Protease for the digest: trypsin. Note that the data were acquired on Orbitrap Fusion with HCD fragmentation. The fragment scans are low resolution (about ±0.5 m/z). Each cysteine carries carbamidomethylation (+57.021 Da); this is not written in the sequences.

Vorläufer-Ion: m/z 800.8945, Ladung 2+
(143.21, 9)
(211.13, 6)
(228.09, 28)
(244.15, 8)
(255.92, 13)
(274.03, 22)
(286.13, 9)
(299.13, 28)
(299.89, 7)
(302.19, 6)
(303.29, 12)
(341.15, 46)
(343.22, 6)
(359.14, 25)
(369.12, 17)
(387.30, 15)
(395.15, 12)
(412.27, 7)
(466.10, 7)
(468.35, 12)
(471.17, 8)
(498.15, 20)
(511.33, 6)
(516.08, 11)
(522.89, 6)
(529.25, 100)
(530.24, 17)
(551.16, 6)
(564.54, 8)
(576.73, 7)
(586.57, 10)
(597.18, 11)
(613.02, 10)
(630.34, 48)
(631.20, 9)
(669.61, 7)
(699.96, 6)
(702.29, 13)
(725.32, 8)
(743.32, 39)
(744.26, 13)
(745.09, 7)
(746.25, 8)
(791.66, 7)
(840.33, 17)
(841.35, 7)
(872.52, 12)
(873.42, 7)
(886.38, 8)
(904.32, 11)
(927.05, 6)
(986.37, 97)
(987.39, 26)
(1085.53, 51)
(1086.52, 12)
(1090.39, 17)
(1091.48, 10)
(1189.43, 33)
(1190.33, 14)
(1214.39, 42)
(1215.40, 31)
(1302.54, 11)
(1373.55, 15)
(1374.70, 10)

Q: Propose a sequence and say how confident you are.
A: ESGIEVNELTPEQR
Confidence: 0.99

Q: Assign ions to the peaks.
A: y2 (303.29), y4 (529.25), y5 (630.34), y6 (743.32), y7 (872.52), y8 (986.37), y9 (1085.53), y10 (1214.39), b3 (274.03), b4 (387.30), b5 (516.08), y2-17 (286.13), y4-18 (511.33), y6-18 (725.32), b3-18 (255.92), b4-18 (369.12), b5-18 (498.15), b6-18 (597.18), b8-18 (840.33), a4 (359.14), y4 isotope (530.24), y5 isotope (631.20), y6 isotope (744.26), y7 isotope (873.42), y8 isotope (987.39), y9 isotope (1086.52), y10 isotope (1215.40)

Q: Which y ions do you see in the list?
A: y2, y4, y5, y6, y7, y8, y9 and y10.

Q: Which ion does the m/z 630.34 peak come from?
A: The m/z 630.34 peak is y5, meaning the last 5 residues (TPEQR), charge 1+.

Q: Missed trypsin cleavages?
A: Missed cleavages: none.